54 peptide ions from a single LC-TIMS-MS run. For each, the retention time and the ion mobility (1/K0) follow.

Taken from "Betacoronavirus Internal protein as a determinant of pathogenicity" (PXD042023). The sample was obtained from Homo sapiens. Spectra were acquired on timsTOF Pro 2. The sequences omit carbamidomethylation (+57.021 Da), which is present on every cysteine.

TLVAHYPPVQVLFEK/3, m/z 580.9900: 41.8 min, 1/K0 0.830
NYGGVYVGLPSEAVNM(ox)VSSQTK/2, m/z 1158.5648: 40.9 min, 1/K0 1.259
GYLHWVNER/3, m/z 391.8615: 25.4 min, 1/K0 0.736
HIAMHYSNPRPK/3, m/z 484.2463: 10.4 min, 1/K0 0.761
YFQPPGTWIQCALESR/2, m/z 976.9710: 48.5 min, 1/K0 1.209
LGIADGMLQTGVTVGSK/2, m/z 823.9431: 41.5 min, 1/K0 1.096
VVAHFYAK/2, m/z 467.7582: 13.5 min, 1/K0 0.840
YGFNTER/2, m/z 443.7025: 13.9 min, 1/K0 0.804
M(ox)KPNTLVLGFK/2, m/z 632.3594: 28.1 min, 1/K0 0.946
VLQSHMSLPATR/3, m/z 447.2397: 22.5 min, 1/K0 0.767
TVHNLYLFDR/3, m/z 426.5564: 31.0 min, 1/K0 0.766
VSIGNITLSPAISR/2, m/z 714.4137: 41.9 min, 1/K0 1.012
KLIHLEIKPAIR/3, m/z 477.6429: 25.1 min, 1/K0 0.852
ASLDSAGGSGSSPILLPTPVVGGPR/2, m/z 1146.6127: 44.8 min, 1/K0 1.256
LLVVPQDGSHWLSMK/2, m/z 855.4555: 41.3 min, 1/K0 1.161
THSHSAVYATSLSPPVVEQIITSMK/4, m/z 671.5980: 45.8 min, 1/K0 0.986
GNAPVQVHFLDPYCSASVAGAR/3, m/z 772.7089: 39.1 min, 1/K0 0.938
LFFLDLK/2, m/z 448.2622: 47.4 min, 1/K0 0.829
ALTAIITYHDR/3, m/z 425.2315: 28.2 min, 1/K0 0.762
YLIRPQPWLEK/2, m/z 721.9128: 34.8 min, 1/K0 1.032
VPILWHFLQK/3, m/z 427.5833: 43.3 min, 1/K0 0.767
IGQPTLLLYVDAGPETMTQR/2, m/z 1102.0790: 48.1 min, 1/K0 1.248
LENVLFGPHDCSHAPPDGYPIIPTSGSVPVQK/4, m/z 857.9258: 41.9 min, 1/K0 1.144
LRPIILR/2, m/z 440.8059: 23.0 min, 1/K0 0.847
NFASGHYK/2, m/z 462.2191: 4.0 min, 1/K0 0.811
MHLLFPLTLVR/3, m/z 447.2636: 47.8 min, 1/K0 0.783
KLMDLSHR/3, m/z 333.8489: 12.1 min, 1/K0 0.687
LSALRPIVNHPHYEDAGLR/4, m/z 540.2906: 26.5 min, 1/K0 0.873
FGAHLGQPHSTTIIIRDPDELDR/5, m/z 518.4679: 32.5 min, 1/K0 0.869
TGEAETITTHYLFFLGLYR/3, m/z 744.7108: 52.1 min, 1/K0 0.915
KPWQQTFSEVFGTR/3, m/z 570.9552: 39.7 min, 1/K0 0.835
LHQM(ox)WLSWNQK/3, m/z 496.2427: 30.1 min, 1/K0 0.748
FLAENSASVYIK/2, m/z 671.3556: 34.0 min, 1/K0 0.987
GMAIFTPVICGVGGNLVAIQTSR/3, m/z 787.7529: 52.1 min, 1/K0 1.061
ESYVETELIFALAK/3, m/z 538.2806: 50.9 min, 1/K0 0.843
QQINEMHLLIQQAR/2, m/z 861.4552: 33.7 min, 1/K0 1.123
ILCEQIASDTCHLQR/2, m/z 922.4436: 27.7 min, 1/K0 1.189
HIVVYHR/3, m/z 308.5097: 3.9 min, 1/K0 0.676
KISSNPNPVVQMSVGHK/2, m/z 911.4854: 20.8 min, 1/K0 1.115
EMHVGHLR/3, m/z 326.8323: 9.1 min, 1/K0 0.685
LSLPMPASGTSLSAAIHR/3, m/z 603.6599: 40.6 min, 1/K0 0.937
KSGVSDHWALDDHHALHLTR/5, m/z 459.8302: 23.3 min, 1/K0 0.786
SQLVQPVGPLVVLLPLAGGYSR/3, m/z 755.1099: 56.3 min, 1/K0 1.068
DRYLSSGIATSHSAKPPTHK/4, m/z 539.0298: 14.7 min, 1/K0 0.867
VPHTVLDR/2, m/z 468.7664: 34.3 min, 1/K0 0.830
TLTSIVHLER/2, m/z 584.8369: 28.9 min, 1/K0 0.958
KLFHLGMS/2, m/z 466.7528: 26.3 min, 1/K0 0.818
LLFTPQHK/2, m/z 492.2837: 19.4 min, 1/K0 0.839
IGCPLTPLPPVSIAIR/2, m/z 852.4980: 47.7 min, 1/K0 1.077
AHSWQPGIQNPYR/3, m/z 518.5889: 25.1 min, 1/K0 0.809
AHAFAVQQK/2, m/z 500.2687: 8.2 min, 1/K0 0.831
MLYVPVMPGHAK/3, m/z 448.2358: 33.1 min, 1/K0 0.807
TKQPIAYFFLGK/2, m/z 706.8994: 40.3 min, 1/K0 1.008
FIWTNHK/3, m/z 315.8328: 18.3 min, 1/K0 0.674